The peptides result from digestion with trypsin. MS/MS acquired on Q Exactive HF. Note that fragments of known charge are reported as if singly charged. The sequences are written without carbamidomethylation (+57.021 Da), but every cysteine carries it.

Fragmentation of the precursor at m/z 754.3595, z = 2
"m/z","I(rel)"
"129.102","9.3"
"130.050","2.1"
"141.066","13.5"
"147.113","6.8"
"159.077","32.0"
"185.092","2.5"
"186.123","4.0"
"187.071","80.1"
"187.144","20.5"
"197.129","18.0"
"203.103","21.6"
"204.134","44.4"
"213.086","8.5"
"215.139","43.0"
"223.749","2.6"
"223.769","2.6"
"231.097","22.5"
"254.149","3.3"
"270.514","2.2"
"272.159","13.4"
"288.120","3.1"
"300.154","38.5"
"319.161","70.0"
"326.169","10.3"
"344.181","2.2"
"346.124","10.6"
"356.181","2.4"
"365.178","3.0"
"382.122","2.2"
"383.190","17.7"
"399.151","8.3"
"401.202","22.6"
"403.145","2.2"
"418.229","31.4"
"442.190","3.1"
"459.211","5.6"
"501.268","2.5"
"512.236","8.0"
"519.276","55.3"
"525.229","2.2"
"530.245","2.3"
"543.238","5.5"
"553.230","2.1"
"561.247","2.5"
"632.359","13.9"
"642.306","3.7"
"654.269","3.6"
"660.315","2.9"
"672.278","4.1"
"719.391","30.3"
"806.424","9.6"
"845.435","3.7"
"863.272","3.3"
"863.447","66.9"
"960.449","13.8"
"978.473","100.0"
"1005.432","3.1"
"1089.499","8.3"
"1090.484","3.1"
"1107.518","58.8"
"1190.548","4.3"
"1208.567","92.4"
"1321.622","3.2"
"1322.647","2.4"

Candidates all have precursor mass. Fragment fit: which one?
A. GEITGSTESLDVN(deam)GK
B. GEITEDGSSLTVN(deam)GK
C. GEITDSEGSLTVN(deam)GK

Candidate B: GEITEDGSSLTVN(deam)GK. How many b and y ions does each candidate match? 10 for A, 17 for B and 13 for C.

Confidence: very high, 99%
Ions assigned:
- 129.102: y1-18
- 147.113: y1
- 159.077: a2
- 186.123: y2-18
- 187.071: b2
- 187.144: internal IT-28
- 197.129: internal IT-18
- 203.103: internal TE-28
- 204.134: y2
- 213.086: internal TE-18
- 215.139: internal IT
- 231.097: internal TE
- 272.159: a3
- 300.154: b3
- 319.161: y3
- 326.169: internal EIT-18
- 344.181: internal EIT
- 346.124: internal TED
- 383.190: b4-18
- 401.202: b4
- 403.145: internal TEDG
- 418.229: y4
- 459.211: internal ITED
- 501.268: y5-18
- 512.236: b5-18
- 519.276: y5
- 530.245: b5
- 632.359: y6
- 719.391: y7
- 806.424: y8
- 845.435: y9-18
- 863.447: y9
- 978.473: y10
- 1089.499: y11-18
- 1090.484: b11
- 1107.518: y11
- 1190.548: y12-18
- 1208.567: y12